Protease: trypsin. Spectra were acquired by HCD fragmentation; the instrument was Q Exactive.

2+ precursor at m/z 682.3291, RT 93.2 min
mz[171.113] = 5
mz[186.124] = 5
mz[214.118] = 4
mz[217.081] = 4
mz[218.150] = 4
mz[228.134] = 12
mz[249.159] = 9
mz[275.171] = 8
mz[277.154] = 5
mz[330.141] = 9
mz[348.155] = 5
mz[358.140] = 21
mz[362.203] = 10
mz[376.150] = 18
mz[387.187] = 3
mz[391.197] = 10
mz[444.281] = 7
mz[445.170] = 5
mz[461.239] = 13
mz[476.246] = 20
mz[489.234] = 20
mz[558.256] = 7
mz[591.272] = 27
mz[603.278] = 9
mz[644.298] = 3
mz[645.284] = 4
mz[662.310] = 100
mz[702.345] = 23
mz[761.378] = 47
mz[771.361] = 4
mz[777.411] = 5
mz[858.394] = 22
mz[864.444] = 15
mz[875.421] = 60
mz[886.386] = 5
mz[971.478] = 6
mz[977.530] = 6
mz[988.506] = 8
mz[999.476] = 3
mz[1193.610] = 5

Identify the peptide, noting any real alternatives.
[Gln->pyro-Glu]-QTYLNVADNSGAK
Conf.: secure

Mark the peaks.
y2 +AK 218.150 | y3 +G 275.171 | y4 +S 362.203 | y5 +N 476.246 | y6 +D 591.272 | y7 +A 662.310 | y8 +V 761.378 | y9 +N 875.421 | y10 +L 988.506 | b3 +[Gln->pyro-Glu]-QTY 376.150 | b4 +L 489.234 | b5 +N 603.278 | b6 +V 702.345 | y7-18 644.298 | y7-17 645.284 | y9-17 858.394 | y10-17 971.478 | b3-18 358.140 | a3 348.155 | a4 461.239 | int. VA 171.113 | int. NV-28 186.124 | int. NV 214.118 | int. LN 228.134 | int. YL-28 249.159 | int. YL 277.154 | int. NSGA 330.141 | int. YLN 391.197

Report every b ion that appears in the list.
b3, b4, b5 and b6.

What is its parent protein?
Large ribosomal subunit protein uL14 (rplN, O67570), residues 5 to 17.